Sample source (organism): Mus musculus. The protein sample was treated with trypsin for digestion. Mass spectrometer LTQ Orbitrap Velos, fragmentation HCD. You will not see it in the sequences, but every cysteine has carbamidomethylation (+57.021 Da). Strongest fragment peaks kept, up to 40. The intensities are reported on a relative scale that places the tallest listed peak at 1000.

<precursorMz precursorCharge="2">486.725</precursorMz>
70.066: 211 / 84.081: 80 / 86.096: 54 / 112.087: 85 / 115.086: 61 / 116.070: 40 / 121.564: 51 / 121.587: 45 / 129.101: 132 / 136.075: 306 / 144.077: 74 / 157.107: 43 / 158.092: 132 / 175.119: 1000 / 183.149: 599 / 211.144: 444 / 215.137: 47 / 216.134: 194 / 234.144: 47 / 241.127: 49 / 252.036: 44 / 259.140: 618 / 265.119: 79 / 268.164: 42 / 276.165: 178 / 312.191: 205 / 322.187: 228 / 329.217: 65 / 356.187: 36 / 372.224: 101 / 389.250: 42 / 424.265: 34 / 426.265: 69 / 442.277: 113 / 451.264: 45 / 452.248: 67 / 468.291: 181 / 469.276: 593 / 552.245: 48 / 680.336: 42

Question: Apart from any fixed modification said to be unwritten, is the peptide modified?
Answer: The answer is no.

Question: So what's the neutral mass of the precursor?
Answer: M = (m/z − 1.00728) × 2 = 971.435 Da.

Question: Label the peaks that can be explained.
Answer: y1 +R at 175.119 | y2 +F at 322.187 | y4 +DD at 552.245 | y5 +K at 680.336 | y1-H2O at 157.107 | y1-NH3 at 158.092 | a2 at 265.119 | immonium K-NH3 at 84.081 | immonium R-NH3 at 112.087 | immonium Y at 136.075

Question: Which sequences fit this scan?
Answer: YEKDDFR 95%

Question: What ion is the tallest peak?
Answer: The signal at m/z 175.119 corresponds to y1, namely the last residue (R), charge 1+.